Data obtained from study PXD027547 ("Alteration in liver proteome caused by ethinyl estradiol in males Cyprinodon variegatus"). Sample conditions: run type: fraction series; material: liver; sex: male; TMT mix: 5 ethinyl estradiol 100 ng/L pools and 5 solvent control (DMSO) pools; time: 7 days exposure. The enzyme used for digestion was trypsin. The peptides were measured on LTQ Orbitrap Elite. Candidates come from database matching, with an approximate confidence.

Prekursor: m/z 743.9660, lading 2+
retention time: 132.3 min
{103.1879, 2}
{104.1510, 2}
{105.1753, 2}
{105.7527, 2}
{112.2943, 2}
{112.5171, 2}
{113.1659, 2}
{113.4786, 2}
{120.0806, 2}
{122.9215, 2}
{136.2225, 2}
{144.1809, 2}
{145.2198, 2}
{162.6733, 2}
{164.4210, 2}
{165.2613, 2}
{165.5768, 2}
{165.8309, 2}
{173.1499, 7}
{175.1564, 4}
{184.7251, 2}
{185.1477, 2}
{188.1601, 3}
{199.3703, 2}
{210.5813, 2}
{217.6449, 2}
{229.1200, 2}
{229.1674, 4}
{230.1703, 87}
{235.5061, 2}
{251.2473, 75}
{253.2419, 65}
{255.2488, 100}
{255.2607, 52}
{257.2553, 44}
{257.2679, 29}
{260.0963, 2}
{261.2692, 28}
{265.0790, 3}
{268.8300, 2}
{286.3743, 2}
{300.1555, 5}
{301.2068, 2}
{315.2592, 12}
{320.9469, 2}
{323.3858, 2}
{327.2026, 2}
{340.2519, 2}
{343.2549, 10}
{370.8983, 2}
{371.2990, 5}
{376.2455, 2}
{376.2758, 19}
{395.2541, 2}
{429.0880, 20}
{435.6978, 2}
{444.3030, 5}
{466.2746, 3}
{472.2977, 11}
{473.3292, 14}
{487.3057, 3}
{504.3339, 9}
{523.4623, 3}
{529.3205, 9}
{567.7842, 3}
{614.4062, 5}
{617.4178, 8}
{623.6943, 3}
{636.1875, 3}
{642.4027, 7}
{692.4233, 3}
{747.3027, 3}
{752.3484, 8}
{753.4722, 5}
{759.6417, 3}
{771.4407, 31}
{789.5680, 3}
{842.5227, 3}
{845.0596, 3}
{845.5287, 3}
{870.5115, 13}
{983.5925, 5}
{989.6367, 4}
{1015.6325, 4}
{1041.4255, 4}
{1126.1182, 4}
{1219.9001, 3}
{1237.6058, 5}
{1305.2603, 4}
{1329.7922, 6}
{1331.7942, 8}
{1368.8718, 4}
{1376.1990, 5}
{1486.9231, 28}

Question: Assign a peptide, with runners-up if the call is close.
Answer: (+229.16)-IEGLEVLQK(+229.16) 0.99

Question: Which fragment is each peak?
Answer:
* 230.1703 = cleaved tag
* 315.2592 = a(1)
* 343.2549 = b(1)
* 376.2758 = y(1)
* 444.3030 = a(2)
* 472.2977 = b(2)
* 487.3057 = y(2)-NH3
* 504.3339 = y(2)
* 529.3205 = b(3)
* 614.4062 = a(4)
* 617.4178 = y(3)
* 642.4027 = b(4)
* 771.4407 = b(5)
* 842.5227 = a(6)
* 845.5287 = y(5)
* 870.5115 = b(6)
* 983.5925 = b(7)
* 1015.6325 = y(7)
* 1486.9231 = parent

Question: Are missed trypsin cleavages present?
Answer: None.

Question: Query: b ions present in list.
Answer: b1, b2, b3, b4, b5, b6 and b7.

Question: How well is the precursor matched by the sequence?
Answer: The calculated m/z equals 743.9659; accordingly, the error equals +0.1 ppm.

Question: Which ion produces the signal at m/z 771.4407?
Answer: The peak at m/z 771.4407 comes from b(5), that is, the first 5 residues (IEGLE), charge 1+.